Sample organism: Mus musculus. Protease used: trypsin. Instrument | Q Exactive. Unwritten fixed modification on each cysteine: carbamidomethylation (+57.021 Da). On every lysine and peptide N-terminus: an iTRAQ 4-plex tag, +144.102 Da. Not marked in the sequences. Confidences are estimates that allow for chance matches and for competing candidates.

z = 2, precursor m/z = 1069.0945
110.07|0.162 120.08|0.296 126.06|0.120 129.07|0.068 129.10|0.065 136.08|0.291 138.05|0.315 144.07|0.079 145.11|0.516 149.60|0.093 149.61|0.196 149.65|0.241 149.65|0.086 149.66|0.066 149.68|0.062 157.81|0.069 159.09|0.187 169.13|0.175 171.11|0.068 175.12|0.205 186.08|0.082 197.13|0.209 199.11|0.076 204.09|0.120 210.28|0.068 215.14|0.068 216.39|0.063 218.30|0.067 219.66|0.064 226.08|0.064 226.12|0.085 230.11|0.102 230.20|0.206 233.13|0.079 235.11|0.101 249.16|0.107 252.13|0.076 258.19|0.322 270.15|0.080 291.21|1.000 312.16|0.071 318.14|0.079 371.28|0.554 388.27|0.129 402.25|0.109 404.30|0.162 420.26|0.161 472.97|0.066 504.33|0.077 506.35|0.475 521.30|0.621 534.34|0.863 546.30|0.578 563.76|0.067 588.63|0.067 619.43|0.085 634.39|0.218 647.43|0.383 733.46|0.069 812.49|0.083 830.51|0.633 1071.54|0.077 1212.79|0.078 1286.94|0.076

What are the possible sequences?
- LLYLLESTDDPVITEK (confident)

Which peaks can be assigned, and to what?
imm(Y) (136.08), cleaved tag (145.11), PV-CO internal (169.13), PV internal (197.13), IT internal (215.14), a1 (230.20), b1 (258.19), y1 (291.21), DPV internal (312.16), b2 (371.28), y2-H2O (402.25), y2 (420.26), a3 (506.35), y3 (521.30), b3 (534.34), a4 (619.43), y4 (634.39), b4 (647.43), y5 (733.46), y6-H2O (812.49), y6 (830.51)